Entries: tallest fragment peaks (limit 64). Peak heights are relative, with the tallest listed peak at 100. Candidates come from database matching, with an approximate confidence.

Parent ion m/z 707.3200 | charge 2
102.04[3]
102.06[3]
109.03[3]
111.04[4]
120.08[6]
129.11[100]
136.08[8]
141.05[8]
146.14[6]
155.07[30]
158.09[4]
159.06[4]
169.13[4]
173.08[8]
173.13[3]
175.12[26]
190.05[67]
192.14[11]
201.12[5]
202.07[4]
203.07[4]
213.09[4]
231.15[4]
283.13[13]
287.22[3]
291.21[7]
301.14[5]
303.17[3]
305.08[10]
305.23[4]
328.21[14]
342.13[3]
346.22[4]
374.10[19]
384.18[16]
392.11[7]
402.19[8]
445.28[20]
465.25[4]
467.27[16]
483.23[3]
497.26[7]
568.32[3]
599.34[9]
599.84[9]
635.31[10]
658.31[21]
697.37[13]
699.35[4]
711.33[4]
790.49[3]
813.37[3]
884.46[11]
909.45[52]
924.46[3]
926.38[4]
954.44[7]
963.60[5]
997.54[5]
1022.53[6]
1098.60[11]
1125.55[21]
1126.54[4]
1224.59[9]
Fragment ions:
102.06 immonium E
120.08 immonium F
158.09 y1-NH3
175.12 y1
190.05 b1
305.08 b2
342.13 int PDE
374.10 b3-H2O
392.11 b3
568.32 y4
697.37 y5
909.45 y7
1022.53 y8
1224.59 y10
Proposed peptide: [Acetyl]-M[Oxidation]DSLPDEFFVR [99%]
Theoretical neutral mass: 1412.6282 Da | Mass error: -2.0 ppm | Matched intensity: 33% | Backbone bonds with an ion: 7 of 10 | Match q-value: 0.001 | Source protein: E3 ubiquitin-protein ligase DZIP3 (DZIP3, Q86Y13) | Protein's organism: Homo sapiens | Residues whose order the peaks leave open: P5-D6, F8-V10

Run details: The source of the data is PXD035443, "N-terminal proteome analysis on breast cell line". This one is from Homo sapiens. N-terminal peptide enrichment from protein extracts, high-pH reversed-phase subfractionation of enriched peptides, LC-MS/MS on a Q Exactive. Recorded for this sample: material: cells; extract: N-terminal peptide enrichment; fraction: high-pH reversed-phase fraction 04. The peptides come from proteins digested with trypsin. The peptide ions were fragmented by HCD; the mass spectrometer was Q Exactive.